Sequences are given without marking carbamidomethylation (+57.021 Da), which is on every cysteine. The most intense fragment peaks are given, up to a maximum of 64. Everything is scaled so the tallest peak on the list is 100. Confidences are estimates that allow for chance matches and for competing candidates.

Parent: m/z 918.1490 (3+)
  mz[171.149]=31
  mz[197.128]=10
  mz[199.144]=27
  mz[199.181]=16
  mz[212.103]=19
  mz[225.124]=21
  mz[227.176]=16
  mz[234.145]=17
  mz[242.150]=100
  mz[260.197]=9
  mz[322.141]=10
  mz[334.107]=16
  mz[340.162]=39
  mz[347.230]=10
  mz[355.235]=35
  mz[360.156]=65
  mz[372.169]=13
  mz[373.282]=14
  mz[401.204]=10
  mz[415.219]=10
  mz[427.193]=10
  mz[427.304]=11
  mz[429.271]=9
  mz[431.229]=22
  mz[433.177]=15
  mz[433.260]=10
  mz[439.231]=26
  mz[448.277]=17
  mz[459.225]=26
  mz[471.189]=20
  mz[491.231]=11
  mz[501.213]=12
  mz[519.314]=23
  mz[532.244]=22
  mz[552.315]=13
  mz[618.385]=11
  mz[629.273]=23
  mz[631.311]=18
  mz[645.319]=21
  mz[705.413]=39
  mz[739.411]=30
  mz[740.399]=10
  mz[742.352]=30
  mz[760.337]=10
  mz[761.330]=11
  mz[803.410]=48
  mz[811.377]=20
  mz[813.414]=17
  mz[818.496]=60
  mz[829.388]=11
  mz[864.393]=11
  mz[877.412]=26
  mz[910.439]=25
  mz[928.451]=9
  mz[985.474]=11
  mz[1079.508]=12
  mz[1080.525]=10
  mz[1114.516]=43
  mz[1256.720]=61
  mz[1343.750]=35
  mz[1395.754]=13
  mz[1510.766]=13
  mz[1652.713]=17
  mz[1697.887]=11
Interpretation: VVMSDVLSYAACLSPNQVISVATLSK [fairly confident]
Theoretical neutral mass: 2751.4187 Da
Mass error: +2.4 ppm
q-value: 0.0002
From protein: Cytosol aminopeptidase domain-containing protein (g.27273, A0A1B6GLC1)
Observed mass: 2751.425 Da
Order not fixed by the main ion series: M3-D5, L7-L13, P15-V18, S25-K26
Ion assignments: 171.149 (a2), 199.144 (b2), 234.145 (y2), 322.141 (internal-SYA), 334.107 (internal-MSD), 340.162 (internal-PNQ), 347.230 (y3), 415.219 (internal-SDVL), 427.193 (internal-SPNQ), 433.177 (internal-VMSD), 439.231 (internal-PNQV), 448.277 (y4), 519.314 (y5), 532.244 (b5), 552.315 (internal-PNQVI), 618.385 (y6), 631.311 (b6), 705.413 (y7), 813.414 (b8-18), 818.496 (y8), 1256.720 (y12), 1343.750 (y13)

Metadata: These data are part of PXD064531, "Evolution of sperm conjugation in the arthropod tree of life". Digestion enzyme: trypsin. The instrument used was Orbitrap Fusion Lumos.